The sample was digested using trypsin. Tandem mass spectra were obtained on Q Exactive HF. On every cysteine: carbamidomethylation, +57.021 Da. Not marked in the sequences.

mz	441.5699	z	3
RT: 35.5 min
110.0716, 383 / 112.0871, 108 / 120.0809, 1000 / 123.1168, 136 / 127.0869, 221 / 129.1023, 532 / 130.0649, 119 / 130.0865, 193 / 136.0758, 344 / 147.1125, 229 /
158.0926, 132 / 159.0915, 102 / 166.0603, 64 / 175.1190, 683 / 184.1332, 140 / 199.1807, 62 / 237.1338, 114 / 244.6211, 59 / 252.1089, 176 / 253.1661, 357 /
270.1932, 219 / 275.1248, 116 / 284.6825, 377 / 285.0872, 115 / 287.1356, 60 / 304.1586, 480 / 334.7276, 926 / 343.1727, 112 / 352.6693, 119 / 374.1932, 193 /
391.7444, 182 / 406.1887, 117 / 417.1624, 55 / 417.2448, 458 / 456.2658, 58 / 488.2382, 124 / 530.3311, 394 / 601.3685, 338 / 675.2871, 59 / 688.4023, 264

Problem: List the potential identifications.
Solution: VHHNFSALLER, near certain

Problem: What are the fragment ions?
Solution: y1 = 175.1190 | y2 = 304.1586 | y3 = 417.2448 | y4 = 530.3311 | y5 = 601.3685 | y6 = 688.4023 | b2 = 237.1338 | b3 = 374.1932 | b4 = 488.2382 | b4^2+ = 244.6211 | y1-NH3 = 158.0926 | y2-NH3 = 287.1356 | b6-H2O^2+ = 352.6693 | int(HN) = 252.1089 | int(HH) = 275.1248 | immonium H = 110.0716 | immonium R-NH3 = 112.0871 | immonium F = 120.0809

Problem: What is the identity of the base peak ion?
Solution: For m/z 120.0809, the assignment is immonium F: the immonium ion of phenylalanine.